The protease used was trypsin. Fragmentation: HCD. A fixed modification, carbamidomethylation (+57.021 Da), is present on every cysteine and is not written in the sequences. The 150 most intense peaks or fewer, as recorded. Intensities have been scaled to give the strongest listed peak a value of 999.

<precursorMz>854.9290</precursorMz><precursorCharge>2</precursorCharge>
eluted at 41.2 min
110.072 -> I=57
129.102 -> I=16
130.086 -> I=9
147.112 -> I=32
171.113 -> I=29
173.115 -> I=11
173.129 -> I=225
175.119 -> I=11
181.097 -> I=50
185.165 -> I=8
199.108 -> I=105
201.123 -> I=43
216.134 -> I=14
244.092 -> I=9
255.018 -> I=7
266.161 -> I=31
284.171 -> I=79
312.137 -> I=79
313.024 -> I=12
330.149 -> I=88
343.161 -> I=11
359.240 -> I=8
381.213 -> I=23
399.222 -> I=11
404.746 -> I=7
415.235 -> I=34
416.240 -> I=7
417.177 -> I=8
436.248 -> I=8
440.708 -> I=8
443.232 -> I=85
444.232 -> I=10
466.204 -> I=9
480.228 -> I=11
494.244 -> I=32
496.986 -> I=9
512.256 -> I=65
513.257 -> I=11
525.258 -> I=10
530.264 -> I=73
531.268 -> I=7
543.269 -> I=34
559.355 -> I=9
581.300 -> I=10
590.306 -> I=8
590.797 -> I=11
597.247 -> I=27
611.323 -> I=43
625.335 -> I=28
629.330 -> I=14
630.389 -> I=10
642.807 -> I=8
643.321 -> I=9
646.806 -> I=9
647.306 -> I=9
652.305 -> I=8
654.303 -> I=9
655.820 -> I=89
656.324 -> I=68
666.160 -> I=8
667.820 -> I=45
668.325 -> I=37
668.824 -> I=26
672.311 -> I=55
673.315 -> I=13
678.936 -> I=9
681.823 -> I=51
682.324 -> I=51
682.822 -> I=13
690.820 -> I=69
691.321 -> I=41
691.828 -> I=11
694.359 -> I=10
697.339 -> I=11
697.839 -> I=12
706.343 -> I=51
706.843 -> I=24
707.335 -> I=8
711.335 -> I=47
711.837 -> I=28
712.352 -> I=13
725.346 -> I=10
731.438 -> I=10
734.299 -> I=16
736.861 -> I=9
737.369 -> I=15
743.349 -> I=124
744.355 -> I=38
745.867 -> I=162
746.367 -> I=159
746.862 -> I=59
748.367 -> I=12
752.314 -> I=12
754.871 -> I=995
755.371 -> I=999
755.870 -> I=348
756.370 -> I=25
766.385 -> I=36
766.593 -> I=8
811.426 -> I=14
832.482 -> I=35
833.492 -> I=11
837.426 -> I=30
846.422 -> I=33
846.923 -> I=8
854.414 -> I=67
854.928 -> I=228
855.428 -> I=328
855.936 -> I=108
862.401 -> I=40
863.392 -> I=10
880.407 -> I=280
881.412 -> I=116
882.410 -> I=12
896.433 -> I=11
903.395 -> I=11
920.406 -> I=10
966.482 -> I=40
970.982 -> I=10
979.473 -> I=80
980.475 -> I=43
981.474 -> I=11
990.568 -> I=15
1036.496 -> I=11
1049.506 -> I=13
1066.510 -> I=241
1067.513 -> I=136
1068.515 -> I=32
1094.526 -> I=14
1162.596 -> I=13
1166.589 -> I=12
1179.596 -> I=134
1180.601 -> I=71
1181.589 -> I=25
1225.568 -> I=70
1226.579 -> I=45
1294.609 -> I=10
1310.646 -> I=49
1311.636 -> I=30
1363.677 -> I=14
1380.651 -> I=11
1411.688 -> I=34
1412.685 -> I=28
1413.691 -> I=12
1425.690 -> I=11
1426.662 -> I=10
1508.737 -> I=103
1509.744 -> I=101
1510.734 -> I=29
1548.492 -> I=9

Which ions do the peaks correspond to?
y1 = 147.112 | y2 = 284.171 | y4 = 543.269 | y5 = 672.311 | y6 = 743.349 | y7 = 880.407 | y7^2+ = 440.708 | y8 = 979.473 | y9 = 1066.510 | y10 = 1179.596 | y10^2+ = 590.306 | y11 = 1310.646 | y11^2+ = 655.820 | y12 = 1411.688 | y12^2+ = 706.343 | y13 = 1508.737 | y13^2+ = 754.871 | b2 = 201.123 | b4 = 399.222 | b5 = 530.264 | b11 = 1166.589 | b13 = 1425.690 | y1-H2O = 129.102 | y1-NH3 = 130.086 | y2-H2O = 266.161 | y4-H2O = 525.258 | y5-H2O = 654.303 | y6-H2O = 725.346 | y7-H2O = 862.401 | y7-NH3 = 863.392 | y10-H2O^2+ = 581.300 | y11-NH3^2+ = 647.306 | y12-H2O^2+ = 697.339 | y12-NH3^2+ = 697.839 | y13-H2O^2+ = 745.867 | b4-H2O = 381.213 | b5-H2O = 512.256 | b6-H2O = 625.335 | a2 = 173.129 | precursor-NH3^2+ = 846.422 | precursor^2+ = 854.928 | PT-CO internal = 171.113 | PT-H2O internal = 181.097 | PT internal = 199.108 | PTM-H2O internal = 312.137 | PTM internal = 330.149 | IPTM internal = 443.232 | HAEQ internal = 466.204 | PTMLSV internal = 629.330 | immonium H = 110.072 | IPTM internal iso1 = 444.232 | b5-H2O iso1 = 513.257 | b5 iso1 = 531.268 | y11^2+ iso1 = 656.324 | y5 iso1 = 673.315 | y12^2+ iso1 = 706.843 | y6 iso1 = 744.355 | y13-H2O^2+ iso1 = 746.367 | y13-H2O^2+ iso2 = 746.862 | y13^2+ iso1 = 755.371 | y13^2+ iso2 = 755.870 | y13^2+ iso3 = 756.370 | precursor-NH3^2+ iso1 = 846.923 | precursor^2+ iso1 = 855.428 | precursor^2+ iso2 = 855.936 | y7 iso1 = 881.412 | y7 iso2 = 882.410 | y8 iso1 = 980.475 | y8 iso2 = 981.474 | y9 iso1 = 1067.513 | y9 iso2 = 1068.515 | y10 iso1 = 1180.601 | y12 iso1 = 1412.685 | y12 iso2 = 1413.691 | y13 iso1 = 1509.744

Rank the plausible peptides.
* SIPTMLSVHAEQMHK	99%

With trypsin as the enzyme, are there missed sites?
It has none.

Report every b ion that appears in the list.
b2, b4, b5, b11 and b13.